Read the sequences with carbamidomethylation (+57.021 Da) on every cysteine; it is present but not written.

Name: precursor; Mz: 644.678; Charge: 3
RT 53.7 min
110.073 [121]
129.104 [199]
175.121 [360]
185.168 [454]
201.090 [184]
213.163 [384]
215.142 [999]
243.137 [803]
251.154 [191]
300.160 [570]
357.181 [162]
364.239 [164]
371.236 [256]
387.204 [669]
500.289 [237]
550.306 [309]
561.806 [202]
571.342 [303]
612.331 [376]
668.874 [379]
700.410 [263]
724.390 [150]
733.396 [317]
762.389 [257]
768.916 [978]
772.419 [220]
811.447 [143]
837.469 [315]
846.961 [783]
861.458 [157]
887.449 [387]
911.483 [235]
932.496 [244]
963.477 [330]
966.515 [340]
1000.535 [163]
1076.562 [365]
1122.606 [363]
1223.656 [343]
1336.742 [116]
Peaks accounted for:
175.121 y1 +R
571.342 y4 +PLW
772.419 y6 +SN
887.449 y7 +D
1000.535 y8 +I
550.306 b5
762.389 b7 +PD
861.458 b8 +V
932.496 b9 +A
966.515 p^2+
110.073 H immonium
Peptide: VHELAPDVAIDSNPLWR [firm]
Molecular formula: C87H134N24O26; Explained intensity: 21%

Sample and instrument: Sample conditions: material: bacterial cells; medium: meat simulation medium; time: exponential growth phase. Proteins were digested with trypsin. MS instrument: Q Exactive HF-X | fragmentation: HCD.